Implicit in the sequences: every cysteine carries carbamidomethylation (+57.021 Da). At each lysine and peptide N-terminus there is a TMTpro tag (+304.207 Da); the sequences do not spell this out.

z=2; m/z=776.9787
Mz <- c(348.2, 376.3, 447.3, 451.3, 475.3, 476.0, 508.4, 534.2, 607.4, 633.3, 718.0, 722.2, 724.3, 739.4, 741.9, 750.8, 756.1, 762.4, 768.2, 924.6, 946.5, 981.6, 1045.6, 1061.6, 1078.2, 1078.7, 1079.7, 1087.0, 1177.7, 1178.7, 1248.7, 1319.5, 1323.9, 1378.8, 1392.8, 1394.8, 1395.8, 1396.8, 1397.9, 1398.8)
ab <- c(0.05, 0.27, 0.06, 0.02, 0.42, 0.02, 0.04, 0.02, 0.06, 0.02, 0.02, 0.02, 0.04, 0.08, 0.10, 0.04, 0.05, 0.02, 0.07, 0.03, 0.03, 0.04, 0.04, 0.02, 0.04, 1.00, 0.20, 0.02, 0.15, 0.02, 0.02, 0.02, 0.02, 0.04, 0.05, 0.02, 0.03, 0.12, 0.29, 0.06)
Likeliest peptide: AVPGPNGGLVLVR
How sure: 75%
Observed mass: 1551.943 Da
What each peak is:
a1: 348.2
b1: 376.3
a2: 447.3
b2: 475.3
p-H2O++: 768.2
y9: 924.6
y10: 981.6
y11-NH3: 1061.6
y11: 1078.7
y11 isotope: 1079.7
y12: 1177.7
y12 isotope: 1178.7
b12: 1378.8

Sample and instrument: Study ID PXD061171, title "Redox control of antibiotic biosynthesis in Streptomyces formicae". The sample under study is from Streptomyces formicae. The sample: material: whole-cell biomass; medium: SFM agar; time: 5 days growth. Cleaved with trypsin. Which instrument and fragmentation? Orbitrap Eclipse and CID. Fragment m/z values are accurate only to about 0.5.